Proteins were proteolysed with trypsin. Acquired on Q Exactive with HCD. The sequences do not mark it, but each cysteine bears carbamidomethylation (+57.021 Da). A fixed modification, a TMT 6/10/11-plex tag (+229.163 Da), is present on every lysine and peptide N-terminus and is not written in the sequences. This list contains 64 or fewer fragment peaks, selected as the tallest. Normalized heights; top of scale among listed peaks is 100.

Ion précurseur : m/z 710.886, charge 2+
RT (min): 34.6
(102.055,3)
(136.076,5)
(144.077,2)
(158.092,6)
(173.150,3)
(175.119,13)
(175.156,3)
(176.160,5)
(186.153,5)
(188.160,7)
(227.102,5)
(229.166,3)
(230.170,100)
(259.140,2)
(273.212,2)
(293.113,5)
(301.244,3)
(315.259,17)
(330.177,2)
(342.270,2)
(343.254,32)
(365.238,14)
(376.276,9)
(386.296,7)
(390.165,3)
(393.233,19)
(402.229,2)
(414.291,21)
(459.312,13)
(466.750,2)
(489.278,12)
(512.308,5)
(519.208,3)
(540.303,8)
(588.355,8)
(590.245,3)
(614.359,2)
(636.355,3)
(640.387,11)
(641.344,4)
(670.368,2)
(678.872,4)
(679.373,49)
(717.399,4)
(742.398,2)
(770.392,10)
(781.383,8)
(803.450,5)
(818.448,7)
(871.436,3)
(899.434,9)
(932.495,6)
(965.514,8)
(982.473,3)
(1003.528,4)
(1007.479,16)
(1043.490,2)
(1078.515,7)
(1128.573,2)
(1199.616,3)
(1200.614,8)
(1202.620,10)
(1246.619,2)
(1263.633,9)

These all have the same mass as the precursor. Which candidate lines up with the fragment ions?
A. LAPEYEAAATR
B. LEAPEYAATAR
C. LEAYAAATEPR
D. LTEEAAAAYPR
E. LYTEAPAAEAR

The answer is LAPEYEAAATR, option A.

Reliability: 99%
Assignments:
- imm(E), 102.055
- imm(Y), 136.076
- y1-NH3, 158.092
- y1, 175.119
- intact tag, 230.170
- y2-NH3, 259.140
- a1, 315.259
- y3-NH3, 330.177
- b1, 343.254
- a2, 386.296
- PEY internal, 390.165
- b2, 414.291
- y5, 489.278
- PEYE internal, 519.208
- PEYEA internal, 590.245
- b4, 640.387
- y7, 781.383
- b5, 803.450
- b6, 932.495
- b7, 1003.528
- y9, 1007.479
- y10, 1078.515